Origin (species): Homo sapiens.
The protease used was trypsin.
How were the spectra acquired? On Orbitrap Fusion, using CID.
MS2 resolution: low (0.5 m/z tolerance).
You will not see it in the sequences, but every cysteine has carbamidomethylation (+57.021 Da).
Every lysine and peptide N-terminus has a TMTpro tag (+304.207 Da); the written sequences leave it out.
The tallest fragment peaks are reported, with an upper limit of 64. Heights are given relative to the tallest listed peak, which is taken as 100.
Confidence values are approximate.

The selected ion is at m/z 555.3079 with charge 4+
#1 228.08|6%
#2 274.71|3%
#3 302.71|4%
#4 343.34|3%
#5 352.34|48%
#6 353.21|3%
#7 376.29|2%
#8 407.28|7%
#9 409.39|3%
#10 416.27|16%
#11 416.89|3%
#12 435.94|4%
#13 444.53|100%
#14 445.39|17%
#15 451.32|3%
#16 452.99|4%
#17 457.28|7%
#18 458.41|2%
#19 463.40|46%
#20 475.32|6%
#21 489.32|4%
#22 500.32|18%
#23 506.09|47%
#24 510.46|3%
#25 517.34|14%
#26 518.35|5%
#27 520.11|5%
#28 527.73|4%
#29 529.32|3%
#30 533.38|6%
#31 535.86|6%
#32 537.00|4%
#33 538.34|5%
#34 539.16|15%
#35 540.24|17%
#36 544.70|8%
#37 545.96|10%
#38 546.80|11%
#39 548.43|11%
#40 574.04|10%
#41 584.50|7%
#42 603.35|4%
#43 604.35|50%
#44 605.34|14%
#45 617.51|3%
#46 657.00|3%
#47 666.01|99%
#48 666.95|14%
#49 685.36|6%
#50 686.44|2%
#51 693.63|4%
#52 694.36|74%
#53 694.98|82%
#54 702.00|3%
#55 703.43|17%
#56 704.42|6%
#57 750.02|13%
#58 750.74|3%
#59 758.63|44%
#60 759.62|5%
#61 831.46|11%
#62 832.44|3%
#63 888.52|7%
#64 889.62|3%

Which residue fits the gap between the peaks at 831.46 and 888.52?
The residue matching the gap of 57.06 is glycine (G), residue mass 57.02.

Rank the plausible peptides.
1. AVEVQGPSLESGDHGK (99%)

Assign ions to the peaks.
352.34 b(4)++, 376.29 b(1), 416.27 b(5)++, 444.53 y(10)+++, 451.32 y(1), 463.40 y(11)+++, 475.32 b(2), 506.09 y(12)+++, 517.34 y(7)++, 539.16 y(13)+++, 574.04 y(8)++, 604.35 b(3), 605.34 b(3) M+1, 617.51 y(9)++, 666.01 y(10)++, 694.36 y(11)++, 703.43 b(4), 704.42 b(4) M+1, 758.63 y(12)++, 831.46 b(5), 832.44 b(5) M+1, 888.52 b(6), 889.62 b(6) M+1

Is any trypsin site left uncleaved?
None.